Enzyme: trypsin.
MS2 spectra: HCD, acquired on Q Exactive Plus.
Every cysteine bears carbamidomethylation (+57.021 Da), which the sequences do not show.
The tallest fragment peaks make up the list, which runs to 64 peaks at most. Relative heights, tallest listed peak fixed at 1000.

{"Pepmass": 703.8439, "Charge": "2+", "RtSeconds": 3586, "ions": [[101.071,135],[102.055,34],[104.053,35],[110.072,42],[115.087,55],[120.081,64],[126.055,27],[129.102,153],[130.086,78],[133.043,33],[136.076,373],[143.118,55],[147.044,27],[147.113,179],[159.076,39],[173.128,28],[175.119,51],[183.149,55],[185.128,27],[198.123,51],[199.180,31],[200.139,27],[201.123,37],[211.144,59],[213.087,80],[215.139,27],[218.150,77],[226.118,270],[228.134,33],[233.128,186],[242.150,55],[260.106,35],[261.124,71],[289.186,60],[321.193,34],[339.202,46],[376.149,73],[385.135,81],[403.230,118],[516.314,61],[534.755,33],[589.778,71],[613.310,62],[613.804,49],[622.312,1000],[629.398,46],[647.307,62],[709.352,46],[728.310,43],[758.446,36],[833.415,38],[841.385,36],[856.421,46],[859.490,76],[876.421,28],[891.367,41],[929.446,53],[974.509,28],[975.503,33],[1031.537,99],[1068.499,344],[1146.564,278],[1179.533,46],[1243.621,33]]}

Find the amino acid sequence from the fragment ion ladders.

Precursor at m/z 703.8439 and 2+, hence neutral mass 1405.673 Da.

y ions in order from the C-terminus, measured from water plus a proton (19.018):
y1 147.113: +128.095 = K
y2 218.150: +71.037 = A
y3 289.186: +71.036 = A
y4 403.230: +114.044 = N
y5 516.314: +113.084 = L/I
y6 629.398: +113.084 = L/I
y7 758.446: +129.048 = E
y8 859.490: +101.044 = T
y9 974.509: +115.019 = D
y10 1031.537: +57.028 = G
y11 1146.564: +115.027 = a mass that would fit D
y12 1243.621: +97.057 = P
Remainder from the last y ion to MH+: 163.06 = Y

b series, N-terminal end first, starting from the mass of a proton (1.007):
b2 261.124: +260.117 = a gap that could be L/I + M(+15.99), or P + Y
b3 376.149: +115.025 = a mass that would fit D
b ion 891.367: +515.218 = a stretch of undetermined residues

Together the steps give YP[gap 115.025]GDTELLNAAK, with each open stretch written as its mass. Any L could be I.

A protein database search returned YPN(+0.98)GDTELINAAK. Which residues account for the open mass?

N(+0.98) weighs 115.027, for the gap of 115.025.
Whole peptide: calculated 1405.673 Da, measured 1405.673.

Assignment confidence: near certain, 99%
Annotated peaks: 102.055 -> immonium E, 129.102 -> y1-H2O, 130.086 -> y1-NH3, 136.076 -> immonium Y, 147.113 -> y1, 200.139 -> y2-H2O, 201.123 -> y2-NH3, 213.087 -> int PN(+0.98), 218.150 -> y2, 228.134 -> int IN, 233.128 -> a2, 261.124 -> b2, 289.186 -> y3, 376.149 -> b3, 385.135 -> int PN(+0.98)GD, 403.230 -> y4, 516.314 -> y5, 613.310 -> y12-H2O++, 613.804 -> y12-NH3++, 622.312 -> y12++, 629.398 -> y6, 758.446 -> y7, 859.490 -> y8, 891.367 -> b8, 974.509 -> y9, 1031.537 -> y10, 1146.564 -> y11, 1243.621 -> y12